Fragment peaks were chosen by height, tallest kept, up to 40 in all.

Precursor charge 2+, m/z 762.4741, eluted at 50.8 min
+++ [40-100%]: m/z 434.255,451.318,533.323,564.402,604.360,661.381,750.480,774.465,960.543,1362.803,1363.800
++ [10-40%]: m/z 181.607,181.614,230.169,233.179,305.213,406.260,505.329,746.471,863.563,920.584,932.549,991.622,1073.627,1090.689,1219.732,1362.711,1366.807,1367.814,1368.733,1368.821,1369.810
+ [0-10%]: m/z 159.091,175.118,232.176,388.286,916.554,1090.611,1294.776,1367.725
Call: (tmtpro)-EVAGLWIK(tmtpro)
Certainty: secure
PTMs: a TMTpro tag on the N-terminus and a TMTpro tag on K8 | Calculated mass: 1522.9368 Da | Precursor error: -2.1 ppm | Explained intensity: 71% | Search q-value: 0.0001 | Protein: Ganglioside GM2 activator (GM2A, P17900) | Location: 89-96 | Neutral mass: 1522.934 Da | Residues the ladder does not order: none
Identified fragments: 159.091 is imm(W) | 305.213 is tag ion | 406.260 is a1 | 434.255 is b1 | 451.318 is y1 | 505.329 is a2 | 533.323 is b2 | 564.402 is y2 | 604.360 is b3 | 661.381 is b4 | 746.471 is a5 | 750.480 is y3 | 774.465 is b5 | 863.563 is y4 | 920.584 is y5 | 932.549 is a6 | 960.543 is b6 | 991.622 is y6 | 1073.627 is b7 | 1090.689 is y7

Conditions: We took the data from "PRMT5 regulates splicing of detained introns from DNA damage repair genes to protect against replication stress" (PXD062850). Sample origin: Homo sapiens. Sample details: material: Merkel cell carcinoma cells. Proteins were digested with trypsin. These are HCD spectra acquired on Orbitrap Eclipse.